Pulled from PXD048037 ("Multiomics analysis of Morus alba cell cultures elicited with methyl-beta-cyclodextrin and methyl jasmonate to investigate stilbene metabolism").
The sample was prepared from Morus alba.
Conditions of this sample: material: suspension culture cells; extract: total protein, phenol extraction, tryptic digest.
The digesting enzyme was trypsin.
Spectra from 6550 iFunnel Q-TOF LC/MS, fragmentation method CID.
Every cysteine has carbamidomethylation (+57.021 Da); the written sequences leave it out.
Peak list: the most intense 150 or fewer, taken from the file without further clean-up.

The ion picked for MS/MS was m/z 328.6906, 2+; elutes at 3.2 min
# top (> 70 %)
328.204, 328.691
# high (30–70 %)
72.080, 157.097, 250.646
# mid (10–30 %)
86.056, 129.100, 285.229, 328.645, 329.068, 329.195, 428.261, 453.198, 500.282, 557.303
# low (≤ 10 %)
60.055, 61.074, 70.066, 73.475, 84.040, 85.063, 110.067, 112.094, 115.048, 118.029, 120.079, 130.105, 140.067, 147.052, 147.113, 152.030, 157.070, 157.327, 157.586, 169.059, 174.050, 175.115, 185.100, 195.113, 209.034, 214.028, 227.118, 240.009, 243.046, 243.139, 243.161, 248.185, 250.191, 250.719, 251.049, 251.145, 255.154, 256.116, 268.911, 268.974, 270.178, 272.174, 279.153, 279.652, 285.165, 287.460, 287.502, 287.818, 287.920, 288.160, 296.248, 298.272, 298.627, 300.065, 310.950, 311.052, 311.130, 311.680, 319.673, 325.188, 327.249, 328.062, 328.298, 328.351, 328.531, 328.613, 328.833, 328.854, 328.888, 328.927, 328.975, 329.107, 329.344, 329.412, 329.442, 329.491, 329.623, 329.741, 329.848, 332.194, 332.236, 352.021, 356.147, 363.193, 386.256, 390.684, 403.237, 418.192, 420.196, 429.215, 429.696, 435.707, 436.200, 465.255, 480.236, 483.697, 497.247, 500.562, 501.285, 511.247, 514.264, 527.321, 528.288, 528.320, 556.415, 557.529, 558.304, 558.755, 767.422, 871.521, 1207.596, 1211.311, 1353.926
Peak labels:
147.113,y1 +K
332.194,y3 +AN
500.282,y5 +PA
250.646,y5 2+
557.303,y6 +G
279.153,y6 2+
157.097,b2 +VG
325.188,b4 +PA
328.691,precursor 2+
70.066,Imm-P
72.080,Imm-V
251.145,y5 2+ isotope
501.285,y5 isotope
558.304,y6 isotope
ID: VGPAANK, probability 90%
Modified residues: none
Elemental formula: C28H49N9O9
Precursor error: +2.0 ppm
Intensity explained: 35%
Bonds covered: 4 of 6
From protein: Polyadenylate-binding protein RBP45 (L484_017833, W9QQ20)
Precursor neutral mass: 655.367 Da